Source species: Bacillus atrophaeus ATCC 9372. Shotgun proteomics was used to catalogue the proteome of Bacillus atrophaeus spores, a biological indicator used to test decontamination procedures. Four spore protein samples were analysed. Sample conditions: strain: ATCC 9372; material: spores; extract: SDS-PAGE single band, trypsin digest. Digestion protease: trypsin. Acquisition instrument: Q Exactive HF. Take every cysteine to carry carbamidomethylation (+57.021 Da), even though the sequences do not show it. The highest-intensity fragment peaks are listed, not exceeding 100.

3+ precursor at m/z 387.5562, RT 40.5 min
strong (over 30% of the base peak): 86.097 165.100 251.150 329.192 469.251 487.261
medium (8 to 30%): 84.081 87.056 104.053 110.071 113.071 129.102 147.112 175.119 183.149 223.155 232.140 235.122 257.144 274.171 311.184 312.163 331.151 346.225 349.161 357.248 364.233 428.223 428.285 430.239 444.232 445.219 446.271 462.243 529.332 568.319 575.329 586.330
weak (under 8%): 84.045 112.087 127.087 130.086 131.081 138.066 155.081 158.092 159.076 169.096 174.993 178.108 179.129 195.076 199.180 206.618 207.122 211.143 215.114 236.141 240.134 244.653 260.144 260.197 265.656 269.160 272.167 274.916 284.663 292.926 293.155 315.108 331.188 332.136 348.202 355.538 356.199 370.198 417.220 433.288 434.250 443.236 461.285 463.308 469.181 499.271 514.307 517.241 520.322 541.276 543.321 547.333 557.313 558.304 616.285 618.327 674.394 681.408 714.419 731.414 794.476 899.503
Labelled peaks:
- 175.119: y1 +R
- 232.140: y2 +G
- 329.192: y3 +P
- 165.100: y3(2+)
- 430.239: y4 +T
- 487.261: y5 +G
- 586.330: y6 +V
- 349.161: b3 +NPH
- 462.243: b4 +I
- 575.329: b5 +I
- 674.394: b6 +V
- 731.414: b7 +G
- 158.092: y1-NH3
- 215.114: y2-NH3
- 311.184: y3-H2O
- 312.163: y3-NH3
- 206.618: y4-H2O(2+)
- 469.251: y5-H2O
- 568.319: y6-H2O
- 284.663: y6-H2O(2+)
- 681.408: y7-H2O
- 195.076: b2-NH3
- 331.151: b3-H2O
- 332.136: b3-NH3
- 444.232: b4-H2O
- 445.219: b4-NH3
- 557.313: b5-H2O
- 558.304: b5-NH3
- 87.056: a1
- 434.250: a4
- 547.333: a5
- 127.087: PG-CO internal
- 131.081: GT-CO internal
- 155.081: PG internal
- 159.076: GT internal
- 223.155: HI-CO internal
- 251.150: HI internal
- 348.202: PHI internal
- 364.233: HII internal
- 461.285: PHII internal
- 86.097: immonium L/I
- 110.071: immonium H
- 112.087: immonium R-NH3
Leading candidate: NPHIIVGTPGR - confident
Modifications: none; Molecular formula: C51H85N17O14; Monoisotopic mass: 1159.6462 Da; Precursor mass error: +0.5 ppm; Cleavages seen: 8 of 10; Organism: Bacillus atrophaeus; Precursor neutral mass: 1159.647 Da
Likely also present: MKEQITAPIK/3 at m/z 386.89, with y1 147.112, b2 260.144, y2 260.197, y3 357.248, y4 428.285, b4 517.241, y5 529.332